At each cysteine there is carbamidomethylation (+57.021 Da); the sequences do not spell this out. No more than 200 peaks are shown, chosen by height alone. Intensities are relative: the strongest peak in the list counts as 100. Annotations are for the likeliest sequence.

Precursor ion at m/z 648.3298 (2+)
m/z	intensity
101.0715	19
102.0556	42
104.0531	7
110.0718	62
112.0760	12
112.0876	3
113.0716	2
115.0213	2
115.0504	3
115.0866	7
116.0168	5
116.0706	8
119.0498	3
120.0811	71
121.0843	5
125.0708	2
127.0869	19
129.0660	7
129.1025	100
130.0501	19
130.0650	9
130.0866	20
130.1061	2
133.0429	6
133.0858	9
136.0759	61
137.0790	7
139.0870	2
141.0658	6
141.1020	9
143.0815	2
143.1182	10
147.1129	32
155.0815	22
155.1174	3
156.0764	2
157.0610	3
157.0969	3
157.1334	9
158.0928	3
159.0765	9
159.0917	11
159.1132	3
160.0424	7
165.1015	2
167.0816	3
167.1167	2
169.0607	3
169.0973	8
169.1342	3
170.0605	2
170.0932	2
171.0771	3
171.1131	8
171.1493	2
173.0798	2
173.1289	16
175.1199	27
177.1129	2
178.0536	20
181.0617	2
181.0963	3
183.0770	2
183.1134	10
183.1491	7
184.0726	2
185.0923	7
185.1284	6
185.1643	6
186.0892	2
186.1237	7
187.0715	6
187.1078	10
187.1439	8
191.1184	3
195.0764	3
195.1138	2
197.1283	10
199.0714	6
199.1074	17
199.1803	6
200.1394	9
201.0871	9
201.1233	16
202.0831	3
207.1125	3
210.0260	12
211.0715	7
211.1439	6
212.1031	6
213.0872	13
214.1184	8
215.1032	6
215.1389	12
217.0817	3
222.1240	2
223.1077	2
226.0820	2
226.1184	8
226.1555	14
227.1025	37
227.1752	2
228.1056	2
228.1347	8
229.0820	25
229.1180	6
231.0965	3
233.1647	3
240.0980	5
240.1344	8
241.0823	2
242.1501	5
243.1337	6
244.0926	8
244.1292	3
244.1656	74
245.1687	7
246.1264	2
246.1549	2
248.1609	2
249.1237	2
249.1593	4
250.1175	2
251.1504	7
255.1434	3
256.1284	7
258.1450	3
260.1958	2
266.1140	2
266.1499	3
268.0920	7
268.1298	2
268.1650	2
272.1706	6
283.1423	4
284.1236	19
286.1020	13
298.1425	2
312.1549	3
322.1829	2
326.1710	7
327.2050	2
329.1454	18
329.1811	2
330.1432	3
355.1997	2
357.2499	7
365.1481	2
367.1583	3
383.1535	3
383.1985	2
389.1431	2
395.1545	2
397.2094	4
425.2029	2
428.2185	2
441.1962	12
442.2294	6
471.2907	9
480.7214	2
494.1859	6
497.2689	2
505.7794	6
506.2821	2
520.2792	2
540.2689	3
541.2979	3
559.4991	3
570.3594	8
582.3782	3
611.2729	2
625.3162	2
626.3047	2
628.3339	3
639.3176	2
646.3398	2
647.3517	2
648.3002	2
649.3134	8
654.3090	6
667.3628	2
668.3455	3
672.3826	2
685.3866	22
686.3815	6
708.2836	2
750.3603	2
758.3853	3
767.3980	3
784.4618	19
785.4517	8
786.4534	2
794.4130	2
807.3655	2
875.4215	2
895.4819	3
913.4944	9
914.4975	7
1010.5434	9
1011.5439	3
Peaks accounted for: y1 = 147.1129; y2 = 244.1656; y3 = 357.2499; y4 = 471.2907; y5 = 570.3594; y6 = 685.3866; y7 = 784.4618; y8 = 913.4944; y9 = 1010.5434; y9 2+ = 505.7794; b2 = 229.0820; b3 = 286.1020; b4 = 383.1535; b6 = 611.2729; y1-H2O = 129.1025; y1-NH3 = 130.0866; y2-H2O = 226.1555; y8-H2O = 895.4819; y9-NH3 2+ = 497.2689; b2-H2O = 211.0715; b3-H2O = 268.0920; b4-H2O = 365.1481; b5-H2O = 494.1859; b7-H2O = 708.2836; a2 = 201.0871; prec-H2O 2+ = 639.3176; int(EGP-H2O) = 266.1140; int(EGP) = 284.1236; int(PEV) = 326.1710; int(VNL) = 327.2050; int(DVN) = 329.1454; int(PEVD) = 441.1962; int(DVNL) = 442.2294; int(PEVDV) = 540.2689; int(PEVDVN) = 654.3090; immonium E = 102.0556; y2 13C = 245.1687; y9 2+ 13C = 506.2821; y8 13C = 914.4975; y9 13C = 1011.5439
Assignment: (+42.01)-GEGPEVDVNLPK
How sure: 99%
Error: +3.5 ppm
Backbone bonds with an ion: 10 of 11
Protein's organism: Homo sapiens

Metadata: Sample organism: Homo sapiens. Experimental condition: material: peripheral blood mononuclear cells; treatment: untreated control; extract: cytoplasmic proteins; method: LC-MS/MS, Q Exactive. Digestion: trypsin. Fragmentation was done with HCD.